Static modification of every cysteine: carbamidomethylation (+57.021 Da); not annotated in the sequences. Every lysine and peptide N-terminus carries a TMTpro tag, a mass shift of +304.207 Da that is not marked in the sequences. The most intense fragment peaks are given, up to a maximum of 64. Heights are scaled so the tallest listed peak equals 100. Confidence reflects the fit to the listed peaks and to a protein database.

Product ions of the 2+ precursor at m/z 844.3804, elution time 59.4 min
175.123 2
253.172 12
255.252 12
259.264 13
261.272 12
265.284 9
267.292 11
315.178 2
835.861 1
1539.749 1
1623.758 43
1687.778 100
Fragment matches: 835.861 precursor-NH3++
Top hit: DM(+15.99)AEAQEEAMSR
Match probability: 35%
Close rivals: DMAEAQEEAM(+15.99)SR - 25%
Positional isomers that this scan does not fully resolve.
Precursor neutral mass: 1686.746 Da

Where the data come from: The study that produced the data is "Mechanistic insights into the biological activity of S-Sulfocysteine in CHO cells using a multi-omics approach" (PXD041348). This sample is of Cricetulus griseus origin. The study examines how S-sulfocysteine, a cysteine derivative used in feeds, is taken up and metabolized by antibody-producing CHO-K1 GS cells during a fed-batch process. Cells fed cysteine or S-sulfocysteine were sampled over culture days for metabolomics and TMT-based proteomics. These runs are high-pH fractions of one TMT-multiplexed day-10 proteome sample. The peptides result from digestion with trypsin. Spectra from timsTOF Pro.